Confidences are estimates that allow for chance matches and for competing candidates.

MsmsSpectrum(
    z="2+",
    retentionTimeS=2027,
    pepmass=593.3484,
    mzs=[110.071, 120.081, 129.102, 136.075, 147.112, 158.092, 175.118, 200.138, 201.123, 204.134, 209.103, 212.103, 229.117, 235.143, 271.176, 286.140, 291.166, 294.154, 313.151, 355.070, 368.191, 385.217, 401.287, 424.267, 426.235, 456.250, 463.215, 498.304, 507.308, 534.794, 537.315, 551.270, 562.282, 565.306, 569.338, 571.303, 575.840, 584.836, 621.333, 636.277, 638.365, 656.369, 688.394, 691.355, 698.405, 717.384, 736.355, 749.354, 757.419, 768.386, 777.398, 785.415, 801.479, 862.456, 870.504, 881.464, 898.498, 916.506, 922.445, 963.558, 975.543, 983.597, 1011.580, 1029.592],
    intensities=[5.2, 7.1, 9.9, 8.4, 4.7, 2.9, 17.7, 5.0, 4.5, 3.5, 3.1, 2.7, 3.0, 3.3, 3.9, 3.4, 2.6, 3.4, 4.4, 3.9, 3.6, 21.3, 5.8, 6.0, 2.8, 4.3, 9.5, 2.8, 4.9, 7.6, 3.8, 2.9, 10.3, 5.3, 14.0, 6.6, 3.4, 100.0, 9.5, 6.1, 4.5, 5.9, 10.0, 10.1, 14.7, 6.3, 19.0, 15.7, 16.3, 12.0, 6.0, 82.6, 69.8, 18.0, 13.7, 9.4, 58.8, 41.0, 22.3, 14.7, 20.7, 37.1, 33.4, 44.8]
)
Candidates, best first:
1) RLDLASELLR - 0.99
Intensity explained: 63%; Backbone bonds with an ion: 9 of 9; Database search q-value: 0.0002; From protein: SAM domain-containing protein (PPAR00522_LOCUS8992, A0A7S0UYY4); Precursor neutral mass: 1184.682 Da
Annotation: y1-NH3+ (158.092) | y1+ (175.118) | internal-LD-CO (201.123) | internal-LD (229.117) | y2-NH3+ (271.176) | b3-NH3+ (368.191) | b3+ (385.217) | y3+ (401.287) | b4+ (498.304) | b5+ (569.338) | p-NH3++ (584.836) | b6-H2O+ (638.365) | b6+ (656.369) | y6+ (688.394) | a7+ (757.419) | b7-NH3+ (768.386) | b7+ (785.415) | y7+ (801.479) | a8+ (870.504) | b8-NH3+ (881.464) | b8+ (898.498) | y8+ (916.506) | b9+ (1011.580) | y9+ (1029.592)

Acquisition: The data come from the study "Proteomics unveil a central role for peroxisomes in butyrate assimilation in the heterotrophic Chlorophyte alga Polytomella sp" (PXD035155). Sample source (organism): Polytomella sp. SAG 198.80. Recorded for this sample: strain: SAG 198.80; material: cells; medium: HBP medium with butyrate (1 gC/L); time: exponential growth phase. Proteins were subjected to digestion with trypsin. Spectra from Q Exactive HF.